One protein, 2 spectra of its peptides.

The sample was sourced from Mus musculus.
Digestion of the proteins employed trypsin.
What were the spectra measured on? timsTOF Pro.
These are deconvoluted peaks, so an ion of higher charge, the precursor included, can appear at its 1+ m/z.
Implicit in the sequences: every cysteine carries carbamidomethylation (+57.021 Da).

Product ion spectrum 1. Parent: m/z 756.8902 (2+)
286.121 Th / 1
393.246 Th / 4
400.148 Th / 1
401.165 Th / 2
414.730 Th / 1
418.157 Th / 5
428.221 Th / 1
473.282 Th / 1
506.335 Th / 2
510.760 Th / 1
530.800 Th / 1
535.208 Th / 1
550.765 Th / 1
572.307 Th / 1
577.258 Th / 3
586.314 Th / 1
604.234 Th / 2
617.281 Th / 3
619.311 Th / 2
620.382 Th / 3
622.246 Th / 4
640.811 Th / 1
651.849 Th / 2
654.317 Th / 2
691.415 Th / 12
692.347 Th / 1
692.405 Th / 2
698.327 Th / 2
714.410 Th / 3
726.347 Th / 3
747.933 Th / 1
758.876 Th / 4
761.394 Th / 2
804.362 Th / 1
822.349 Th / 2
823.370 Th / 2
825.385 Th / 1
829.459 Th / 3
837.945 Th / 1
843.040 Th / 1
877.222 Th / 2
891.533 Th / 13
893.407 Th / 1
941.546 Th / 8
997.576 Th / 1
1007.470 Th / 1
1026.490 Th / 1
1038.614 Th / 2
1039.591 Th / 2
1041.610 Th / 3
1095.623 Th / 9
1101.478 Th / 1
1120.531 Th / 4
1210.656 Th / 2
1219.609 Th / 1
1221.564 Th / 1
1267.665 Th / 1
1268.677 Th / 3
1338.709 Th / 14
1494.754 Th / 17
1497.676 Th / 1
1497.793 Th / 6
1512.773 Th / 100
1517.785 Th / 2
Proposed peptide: SSAGDGFK[+72.0211]ANLVFK, probability 90%
Identified fragments:
p	1512.773
y12	1338.709
y7	891.533
y6	691.415
y9	1095.623
b5	418.157
b11	1120.531
y3	393.246
b7	622.246
y5	620.382
b7-H2O	604.234
y10	1210.656
y8	1038.614
y4	506.335
b8	822.349
b8-H2O	804.362
b12	1219.609
y11	1267.665
b9	893.407
b5-H2O	400.148

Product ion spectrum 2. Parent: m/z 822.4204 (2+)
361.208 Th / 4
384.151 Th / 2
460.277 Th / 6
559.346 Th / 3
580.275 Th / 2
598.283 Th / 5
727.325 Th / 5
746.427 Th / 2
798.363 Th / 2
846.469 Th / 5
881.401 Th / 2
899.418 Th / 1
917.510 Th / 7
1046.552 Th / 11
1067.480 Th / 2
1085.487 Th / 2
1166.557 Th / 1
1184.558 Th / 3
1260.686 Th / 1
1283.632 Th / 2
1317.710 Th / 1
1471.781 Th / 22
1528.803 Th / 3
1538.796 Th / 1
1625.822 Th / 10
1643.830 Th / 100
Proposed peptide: DGPGGK[+86.0368]EATWVVDVK, probability 90%
Identified fragments:
p	1643.830
y13	1471.781
y9	1046.552
y8	917.510
y4	460.277
b7	727.325
y7	846.469
b6	598.283
y3	361.208
y14	1528.803
y5	559.346
b11	1184.558
b8	798.363
b10	1085.487
b5	384.151
b10-H2O	1067.480
b9-H2O	881.401
b12	1283.632
b6-H2O	580.275
y11	1317.710
b9	899.418
y10	1260.686
b11-H2O	1166.557

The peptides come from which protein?
Sterol carrier protein 2 (Scp2, P32020).

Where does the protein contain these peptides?
SSAGDGFKANLVFK (425-438), DGPGGKEATWVVDVK (465-479).

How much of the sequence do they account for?
29 out of 547 residues (5%).